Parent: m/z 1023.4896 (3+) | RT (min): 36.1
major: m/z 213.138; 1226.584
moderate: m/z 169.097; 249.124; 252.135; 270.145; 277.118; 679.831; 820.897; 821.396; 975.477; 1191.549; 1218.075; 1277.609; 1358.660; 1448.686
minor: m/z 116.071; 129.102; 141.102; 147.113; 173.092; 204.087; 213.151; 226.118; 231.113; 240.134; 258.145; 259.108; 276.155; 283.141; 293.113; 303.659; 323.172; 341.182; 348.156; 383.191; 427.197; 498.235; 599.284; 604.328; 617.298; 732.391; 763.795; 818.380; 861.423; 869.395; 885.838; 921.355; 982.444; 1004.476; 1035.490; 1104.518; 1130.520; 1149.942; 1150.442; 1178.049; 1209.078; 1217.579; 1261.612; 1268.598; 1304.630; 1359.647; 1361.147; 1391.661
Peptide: EFAPATPPSTPHNSSVGSLSENEQNTIEK, 99%
Modified residues: none | Monoisotopic mass: 3067.4371 Da | Matched intensity: 65% | Protein match: A-kinase anchor protein 11 (AKAP11, Q9UKA4)
Identified fragments:
y23++: 1226.584
internal PAT: 270.145
internal AP: 169.097
a2: 249.124
y23-NH3++: 1218.075
y10: 1191.549
b2: 277.118
internal PAT-H2O: 252.135
y13: 1448.686
y8: 975.477
internal AP-CO: 141.102
y23-H2O++: 1217.579
y19++: 1035.490
y26++: 1361.147
y22++: 1178.049
b2-H2O: 259.108
b6: 617.298
y5: 604.328
y11: 1304.630
y1: 147.113
internal APAT: 341.182
y6: 732.391
b3: 348.156
b4-H2O: 427.197
y1-H2O: 129.102
y12: 1391.661
y9: 1104.518
b6-H2O: 599.284
internal APA: 240.134
y7: 861.423
internal TPPS: 383.191
b5-H2O: 498.235
internal AT: 173.092
y24-NH3++: 1268.598
y2: 276.155
y2-H2O: 258.145

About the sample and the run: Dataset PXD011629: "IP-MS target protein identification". The sample: material: SDS-PAGE gel band of immunoprecipitate; treatment: immunoprecipitation with monoclonal antibody; extract: antibody pull-down, in-gel digest. Enzyme used for proteolysis: trypsin. The data were collected using HCD fragmentation.